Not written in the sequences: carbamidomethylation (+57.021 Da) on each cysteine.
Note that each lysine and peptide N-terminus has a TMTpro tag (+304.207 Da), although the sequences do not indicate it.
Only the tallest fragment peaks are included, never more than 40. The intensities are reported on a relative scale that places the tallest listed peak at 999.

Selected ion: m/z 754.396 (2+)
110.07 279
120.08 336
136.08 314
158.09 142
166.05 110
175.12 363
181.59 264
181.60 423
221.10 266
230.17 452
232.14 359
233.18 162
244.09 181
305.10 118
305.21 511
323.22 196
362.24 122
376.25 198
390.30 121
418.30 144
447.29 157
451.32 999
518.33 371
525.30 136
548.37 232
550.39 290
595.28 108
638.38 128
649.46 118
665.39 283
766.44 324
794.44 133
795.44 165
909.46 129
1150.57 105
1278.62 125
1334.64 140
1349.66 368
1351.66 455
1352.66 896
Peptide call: GYLQFAYEGR
Estimated confidence: secure
Modified residues: only the fixed ones
Molecular formula: C64[13C]7H103N15[15N]2O19
Explained intensity: 27%
Cleavages seen: 7 of 9
Neutral mass: 1506.777 Da
Peak annotations: 305.21 is whole tag, 175.12 is y1, 232.14 is y2, 120.08 is F immonium, 766.44 is b4, 136.08 is Y immonium, 158.09 is y1-NH3, 525.30 is b2, 638.38 is b3, 362.24 is b1, 595.28 is y5
Probable co-eluting peptide: AAAFEDQENETVVVK (3+), giving 447.29 is b2, 451.32 is y1, 518.33 is b3, 550.39 is y2, 649.46 is y3, 665.39 is b4, 794.44 is b5, 909.46 is b6

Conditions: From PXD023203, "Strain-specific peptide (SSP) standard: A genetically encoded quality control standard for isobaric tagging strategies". Taxonomy: Mus musculus. Sample details: material: liver; mixed channels: liver from 8 mouse strains (129S1/SvImJ, A/J, C57BL/6J, CAST/EiJ, NOD/ShiLtJ, NZO/HlLtJ, PWK/PhJ, WSB/EiJ). enzyme=trypsin. For these measurements the instrument was Orbitrap Eclipse and fragmentation was done by HCD.